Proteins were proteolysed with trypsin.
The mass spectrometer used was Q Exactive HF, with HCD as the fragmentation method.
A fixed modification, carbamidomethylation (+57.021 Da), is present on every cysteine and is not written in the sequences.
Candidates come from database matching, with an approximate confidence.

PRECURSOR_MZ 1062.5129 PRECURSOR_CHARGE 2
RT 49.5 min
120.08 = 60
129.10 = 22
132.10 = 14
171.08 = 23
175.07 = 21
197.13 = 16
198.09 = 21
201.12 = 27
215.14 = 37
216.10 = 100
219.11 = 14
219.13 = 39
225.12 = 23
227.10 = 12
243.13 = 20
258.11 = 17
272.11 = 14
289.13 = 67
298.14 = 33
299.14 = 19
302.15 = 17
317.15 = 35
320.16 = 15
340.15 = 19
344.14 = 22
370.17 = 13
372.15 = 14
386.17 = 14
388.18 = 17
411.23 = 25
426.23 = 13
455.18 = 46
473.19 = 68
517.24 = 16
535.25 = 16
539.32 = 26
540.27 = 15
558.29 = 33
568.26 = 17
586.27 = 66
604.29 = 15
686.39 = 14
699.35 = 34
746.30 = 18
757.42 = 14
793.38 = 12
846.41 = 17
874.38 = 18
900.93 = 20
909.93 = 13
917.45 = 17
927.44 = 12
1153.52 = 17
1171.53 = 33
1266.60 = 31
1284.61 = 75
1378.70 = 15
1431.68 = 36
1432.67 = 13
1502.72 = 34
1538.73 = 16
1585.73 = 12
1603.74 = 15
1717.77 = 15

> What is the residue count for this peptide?
The peptide is 19 residues long.

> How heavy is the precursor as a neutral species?
The neutral mass is 2123.011 Da, from (m/z − 1.00728) × 2.

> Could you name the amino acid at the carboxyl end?
Residue: leucine or isoleucine (L/I).

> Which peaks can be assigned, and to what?
132.10 y1
219.13 y2
1378.70 y13
1538.73 y14
243.13 b2
473.19 b4
586.27 b5
746.30 b6
874.38 b7
1171.53 b10
1284.61 b11
1431.68 b12
1502.72 b13
1603.74 b14
909.93 b16^2
201.12 y2-18
604.29 y6-18
225.12 b2-18
340.15 b3-18
455.18 b4-18
568.26 b5-18
1153.52 b10-18
1266.60 b11-18
1585.73 b14-18
793.38 b14-18^2
900.93 b16-18^2
215.14 a2
846.41 a7
175.07 int SS
198.09 int TN-18
216.10 int TN
219.11 int FA
227.10 int PE
289.13 int CK
298.14 int PEA
299.14 int TNT-18
302.15 int FAT-18
317.15 int TNT
320.16 int FAT
344.14 int LDD
388.18 int ATNT
411.23 int PEAI
426.23 int KPEA
120.08 imm F

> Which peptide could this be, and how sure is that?
ELDDICKPEAIFATNTSSL, 99%

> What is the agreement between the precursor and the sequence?
Taking 1062.5119 as the calculated m/z, the error equals +0.9 ppm.